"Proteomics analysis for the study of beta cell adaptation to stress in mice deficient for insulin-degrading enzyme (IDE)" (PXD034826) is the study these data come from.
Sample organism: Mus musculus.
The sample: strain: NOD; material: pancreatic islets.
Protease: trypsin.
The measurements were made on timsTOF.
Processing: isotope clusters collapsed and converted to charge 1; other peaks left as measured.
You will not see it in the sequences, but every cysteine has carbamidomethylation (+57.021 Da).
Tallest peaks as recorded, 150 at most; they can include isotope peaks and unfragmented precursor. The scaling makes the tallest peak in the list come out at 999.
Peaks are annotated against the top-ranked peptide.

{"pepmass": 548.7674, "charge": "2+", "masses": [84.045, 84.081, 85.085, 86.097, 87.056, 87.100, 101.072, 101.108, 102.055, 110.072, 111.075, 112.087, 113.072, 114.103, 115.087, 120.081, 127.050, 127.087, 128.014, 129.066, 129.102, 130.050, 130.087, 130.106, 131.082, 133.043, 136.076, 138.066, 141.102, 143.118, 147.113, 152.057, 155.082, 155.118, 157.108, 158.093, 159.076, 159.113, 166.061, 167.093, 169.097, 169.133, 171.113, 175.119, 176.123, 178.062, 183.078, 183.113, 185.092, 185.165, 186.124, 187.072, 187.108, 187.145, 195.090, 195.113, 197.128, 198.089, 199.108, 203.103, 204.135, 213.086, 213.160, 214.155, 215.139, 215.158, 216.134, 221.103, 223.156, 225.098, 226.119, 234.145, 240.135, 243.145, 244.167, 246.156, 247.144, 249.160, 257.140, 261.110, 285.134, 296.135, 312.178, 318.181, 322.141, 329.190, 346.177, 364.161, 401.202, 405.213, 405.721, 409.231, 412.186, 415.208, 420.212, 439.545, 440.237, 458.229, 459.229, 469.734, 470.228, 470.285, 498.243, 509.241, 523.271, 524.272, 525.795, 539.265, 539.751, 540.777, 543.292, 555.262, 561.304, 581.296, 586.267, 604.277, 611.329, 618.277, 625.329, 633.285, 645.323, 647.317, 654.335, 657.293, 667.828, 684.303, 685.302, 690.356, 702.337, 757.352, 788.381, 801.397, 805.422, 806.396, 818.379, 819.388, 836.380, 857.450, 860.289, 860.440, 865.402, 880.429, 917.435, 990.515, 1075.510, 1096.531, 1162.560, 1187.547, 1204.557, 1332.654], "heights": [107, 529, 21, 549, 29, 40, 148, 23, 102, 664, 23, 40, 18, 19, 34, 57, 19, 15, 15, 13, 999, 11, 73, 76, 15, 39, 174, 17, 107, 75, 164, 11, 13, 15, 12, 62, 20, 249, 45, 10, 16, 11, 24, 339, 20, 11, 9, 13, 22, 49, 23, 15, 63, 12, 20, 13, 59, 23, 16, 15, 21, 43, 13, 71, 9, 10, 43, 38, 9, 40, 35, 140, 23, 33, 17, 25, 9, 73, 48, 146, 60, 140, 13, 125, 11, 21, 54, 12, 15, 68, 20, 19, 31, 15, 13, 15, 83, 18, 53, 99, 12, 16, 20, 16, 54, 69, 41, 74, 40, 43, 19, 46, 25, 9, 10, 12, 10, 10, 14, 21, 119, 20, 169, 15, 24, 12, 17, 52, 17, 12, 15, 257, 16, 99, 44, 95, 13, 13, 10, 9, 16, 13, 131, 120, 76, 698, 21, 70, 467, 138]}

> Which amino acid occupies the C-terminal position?
Arginine, i.e. R.

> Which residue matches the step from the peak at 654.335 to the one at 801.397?
Peak-to-peak difference 147.062; matches phenylalanine (F), residue mass 147.068.

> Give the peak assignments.
84.045 -> immonium Q-NH3 | 101.072 -> immonium Q | 110.072 -> immonium H | 111.075 -> immonium H isotope | 112.087 -> immonium R-NH3 | 120.081 -> immonium F | 131.082 -> a2 | 157.108 -> y1-H2O | 158.093 -> y1-NH3 | 159.076 -> b2 | 175.119 -> y1 | 176.123 -> y1 isotope | 296.135 -> b3 | 312.178 -> y2 | 401.202 -> y6 2+ | 440.237 -> y3 | 469.734 -> y7 2+ | 498.243 -> y8 2+ | 555.262 -> y4 | 654.335 -> y5 | 657.293 -> b6 | 801.397 -> y6 | 1096.531 -> parent

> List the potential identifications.
TGHFVDQHR (0.99)

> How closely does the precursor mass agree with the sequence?
The expected m/z is 548.7678, making the error -0.7 ppm.

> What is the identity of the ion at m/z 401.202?
m/z: 401.202 | Ion: y6 2+ | Description: the last 6 residues (FVDQHR), charge 2+